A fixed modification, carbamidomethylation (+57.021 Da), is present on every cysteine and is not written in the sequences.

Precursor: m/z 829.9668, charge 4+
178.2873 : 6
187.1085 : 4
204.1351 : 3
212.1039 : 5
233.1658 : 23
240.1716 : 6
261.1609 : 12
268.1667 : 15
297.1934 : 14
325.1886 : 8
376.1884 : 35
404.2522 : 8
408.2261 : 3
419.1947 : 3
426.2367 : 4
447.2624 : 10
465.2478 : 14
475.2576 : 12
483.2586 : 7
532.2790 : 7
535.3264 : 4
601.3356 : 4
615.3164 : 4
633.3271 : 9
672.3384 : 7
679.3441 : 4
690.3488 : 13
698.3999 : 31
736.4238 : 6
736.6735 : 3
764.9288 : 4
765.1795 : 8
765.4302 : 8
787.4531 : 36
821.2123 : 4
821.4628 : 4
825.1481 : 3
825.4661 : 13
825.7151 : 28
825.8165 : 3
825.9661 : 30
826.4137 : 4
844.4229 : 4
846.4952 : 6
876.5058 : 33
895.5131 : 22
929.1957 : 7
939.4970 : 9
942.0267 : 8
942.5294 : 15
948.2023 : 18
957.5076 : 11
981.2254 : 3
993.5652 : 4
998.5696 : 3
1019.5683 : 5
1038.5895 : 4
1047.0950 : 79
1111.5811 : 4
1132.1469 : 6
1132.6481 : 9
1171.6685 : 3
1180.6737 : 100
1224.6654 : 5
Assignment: FIDVGTGPGLPGIPLSIVRPEAHFTLLDSLGK
Estimated probability: 99%
Other possibilities: n/a
Molecular formula: C154H246N38O43; Calculated mass: 3315.8231 Da; Mass error: +4.5 ppm; Intensity explained: 89%; From protein: Ribosomal RNA small subunit methyltransferase G (rsmG, P0A6U7); Protein positions: 69-100; Neutral mass: 3315.838 Da; Order not fixed by the main ion series: F1-I2, P8-G9, S16-E21, A22-H23, T25-D28, S29-L30, G31-K32
Fragment matches:
- y2-NH3, 187.11
- y2, 204.14
- internal GPG, 212.10
- a2, 233.17
- b2, 261.16
- internal PGL, 268.17
- internal GPGL, 325.19
- b3, 376.19
- y4, 404.25
- a4, 447.26
- b4, 475.26
- b5, 532.28
- internal PGLPGI, 535.33
- y11^2+, 601.34
- b6-H2O, 615.32
- b6, 633.33
- b7-H2O, 672.34
- b7, 690.35
- y19^3+, 698.40
- y30^4+, 764.93
- y30^4+ isotope, 765.18
- y30^4+ 2nd isotope, 765.43
- y22^3+, 787.45
- y23^3+, 825.15
- p-H2O^4+, 825.47
- p-NH3^4+, 825.72
- p-NH3^4+ isotope, 825.97
- b9-H2O, 826.41
- b9, 844.42
- y8, 846.50
- y25^3+, 876.51
- y26^3+, 895.51
- y27^3+, 929.20
- b10-H2O, 939.50
- y17^2+, 942.03
- y17^2+ isotope, 942.53
- y28^3+, 948.20
- b10, 957.51
- y29^3+, 981.23
- y9, 993.57
- y18^2+, 998.57
- y30^3+, 1019.57
- y19^2+, 1047.10
- b12, 1111.58
- y21^2+, 1132.15
- y21^2+ isotope, 1132.65
- y22-H2O^2+, 1171.67
- y22^2+, 1180.67
- b13, 1224.67

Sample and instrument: The sample was prepared from Escherichia coli. The sample: fraction: peptide SEC fraction 5. Protease used: trypsin. The instrument in this experiment was Orbitrap Fusion Lumos; ions were fragmented by HCD.